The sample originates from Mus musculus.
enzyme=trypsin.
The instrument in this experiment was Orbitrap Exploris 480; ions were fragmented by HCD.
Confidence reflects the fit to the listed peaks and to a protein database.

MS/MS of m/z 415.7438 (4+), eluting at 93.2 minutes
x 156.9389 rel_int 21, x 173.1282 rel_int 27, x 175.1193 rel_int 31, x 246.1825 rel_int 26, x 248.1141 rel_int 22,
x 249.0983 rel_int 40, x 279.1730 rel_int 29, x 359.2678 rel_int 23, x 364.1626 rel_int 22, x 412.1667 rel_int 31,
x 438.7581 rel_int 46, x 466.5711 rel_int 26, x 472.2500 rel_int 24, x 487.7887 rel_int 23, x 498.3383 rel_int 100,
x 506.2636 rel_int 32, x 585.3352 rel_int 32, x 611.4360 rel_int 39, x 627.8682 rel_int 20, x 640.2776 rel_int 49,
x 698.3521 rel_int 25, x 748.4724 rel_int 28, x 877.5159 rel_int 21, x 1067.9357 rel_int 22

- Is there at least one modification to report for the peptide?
  No modifications to list.

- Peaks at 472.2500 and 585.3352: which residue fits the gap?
  The distance between the peaks is 113.0852, which fits the residue mass of leucine or isoleucine (L/I), 113.0841.

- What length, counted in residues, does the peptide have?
  14 amino acid residues.

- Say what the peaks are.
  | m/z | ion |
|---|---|
| 175.1193 | y1 |
| 498.3383 | y4 |
| 611.4360 | y5 |
| 748.4724 | y6 |
| 877.5159 | y7 |
| 487.7887 | y8(2+) |
| 472.2500 | b4 |
| 585.3352 | b5 |
| 173.1282 | a2 |
| 364.1626 | int PEH |

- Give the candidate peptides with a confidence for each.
  * SLRDLTPEHLPLLR, probability 0.99